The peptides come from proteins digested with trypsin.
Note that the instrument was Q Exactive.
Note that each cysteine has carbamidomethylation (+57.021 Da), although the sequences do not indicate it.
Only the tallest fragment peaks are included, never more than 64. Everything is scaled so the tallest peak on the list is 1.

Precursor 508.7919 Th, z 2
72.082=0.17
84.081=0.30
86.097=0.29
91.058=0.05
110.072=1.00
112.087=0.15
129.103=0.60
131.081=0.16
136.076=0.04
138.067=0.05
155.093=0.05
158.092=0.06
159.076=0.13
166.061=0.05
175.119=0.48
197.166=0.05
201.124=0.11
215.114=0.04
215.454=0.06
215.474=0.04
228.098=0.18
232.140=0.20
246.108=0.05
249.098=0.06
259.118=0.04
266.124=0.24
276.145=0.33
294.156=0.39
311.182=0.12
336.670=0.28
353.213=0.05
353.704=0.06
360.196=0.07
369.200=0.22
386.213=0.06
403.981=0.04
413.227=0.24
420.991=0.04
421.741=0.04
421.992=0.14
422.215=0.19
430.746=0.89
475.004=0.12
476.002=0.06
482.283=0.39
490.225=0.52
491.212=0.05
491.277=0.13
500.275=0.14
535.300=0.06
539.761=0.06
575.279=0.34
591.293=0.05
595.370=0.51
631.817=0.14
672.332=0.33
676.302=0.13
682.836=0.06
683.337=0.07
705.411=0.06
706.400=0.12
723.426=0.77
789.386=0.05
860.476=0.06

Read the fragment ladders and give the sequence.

Precursor m/z = 508.7919, charge = 2+, neutral mass = 1015.569 Da.

y ladder, starting at 19.018 for water plus a proton, read from the C-terminus:
y1 175.119: +156.101 = R
y2 232.140: +57.021 = G
y3 369.200: +137.060 = H
y4 482.283: +113.083 = L/I
y5 595.370: +113.087 = L/I
y6 723.426: +128.056 = Q
MH+ exceeds the last y ion by 293.15, corresponding to a gap, perhaps H + R

Series: b; read from: N-terminus; start: a proton (1.007):
b? 294.156: +293.149 = a gap, perhaps H + R
b? 422.215: +128.059 = Q
b? 535.300: +113.085 = L/I

Together the steps give (293.149 Da)QLLHGR, with each open stretch written as its mass. I and L are not distinguished.

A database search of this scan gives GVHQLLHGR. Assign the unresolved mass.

Gap 293.149 -> GVH (293.149)
Calculated mass 1015.568 Da; observed 1015.569 Da.

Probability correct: 99%
Matched peaks: 175.119 (y1), 232.140 (y2), 369.200 (y3), 482.283 (y4), 595.370 (y5), 723.426 (y6), 430.746 (y7 2+), 294.156 (b3), 422.215 (b4), 535.300 (b5), 158.092 (y1-NH3), 215.114 (y2-NH3), 706.400 (y6-NH3), 353.704 (y6-NH3 2+), 276.145 (b3-H2O), 413.227 (b8-NH3 2+), 129.103 (a2), 500.275 (precursor-NH3 2+), 266.124 (internal HQ), 72.082 (immonium V), 86.097 (immonium L/I), 110.072 (immonium H), 112.087 (immonium R-NH3)